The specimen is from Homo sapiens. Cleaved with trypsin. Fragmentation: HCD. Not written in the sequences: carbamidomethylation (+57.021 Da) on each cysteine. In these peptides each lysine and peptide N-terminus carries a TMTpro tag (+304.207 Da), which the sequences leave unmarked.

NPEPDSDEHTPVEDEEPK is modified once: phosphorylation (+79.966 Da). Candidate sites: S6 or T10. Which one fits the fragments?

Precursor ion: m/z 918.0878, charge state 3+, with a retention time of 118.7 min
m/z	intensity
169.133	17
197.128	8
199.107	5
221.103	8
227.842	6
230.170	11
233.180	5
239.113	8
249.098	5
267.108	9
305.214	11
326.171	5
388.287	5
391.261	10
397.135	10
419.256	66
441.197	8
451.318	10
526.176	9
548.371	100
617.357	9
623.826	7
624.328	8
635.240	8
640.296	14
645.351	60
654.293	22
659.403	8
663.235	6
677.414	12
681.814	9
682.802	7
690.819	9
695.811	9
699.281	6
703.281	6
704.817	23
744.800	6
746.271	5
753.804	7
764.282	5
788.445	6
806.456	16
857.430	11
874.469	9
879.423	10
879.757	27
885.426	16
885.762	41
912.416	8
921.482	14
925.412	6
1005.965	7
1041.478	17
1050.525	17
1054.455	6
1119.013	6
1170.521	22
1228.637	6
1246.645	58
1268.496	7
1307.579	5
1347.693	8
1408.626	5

The modification is on S6: NPEPDS(ph)DEHTPVEDEEPK. Ion(s) b9++ at 703.281, b8 at 1268.496 and y9 at 1347.693: match for S6, no match for T10.

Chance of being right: 99%
Peak identities: {"y1": 451.318, "y2": 548.371, "y3": 677.414, "y4": 806.456, "y5": 921.482, "y6": 1050.525, "y8": 1246.645, "y8++": 623.826, "y9": 1347.693, "y15++": 1054.455, "b1": 419.256, "b3": 645.351, "b5": 857.430, "b8": 1268.496, "b9++": 703.281, "b10++": 753.804, "y3-H2O": 659.403, "y4-H2O": 788.445, "y8-H2O": 1228.637, "b7-H3PO4": 1041.478, "b8-H3PO4": 1170.521, "b9-H3PO4": 1307.579, "b9-H3PO4++": 654.293, "b10-H3PO4": 1408.626, "b10-H3PO4++": 704.817, "b10-H2O++": 744.800, "a1": 391.261, "a3": 617.357, "p-H3PO4+++": 885.426, "p-NH3+++": 912.416, "internal-PV-CO": 169.133, "internal-PV": 197.128, "internal-TP": 199.107, "internal-HT-H2O": 221.103, "internal-HT": 239.113, "internal-EH-H2O": 249.098, "internal-EH": 267.108, "internal-PVE": 326.171, "internal-PVED": 441.197, "internal-PVEDEE": 699.281, "intact tag": 305.214, "y8++ M+1": 624.328, "p-H3PO4+++ M+1": 885.762}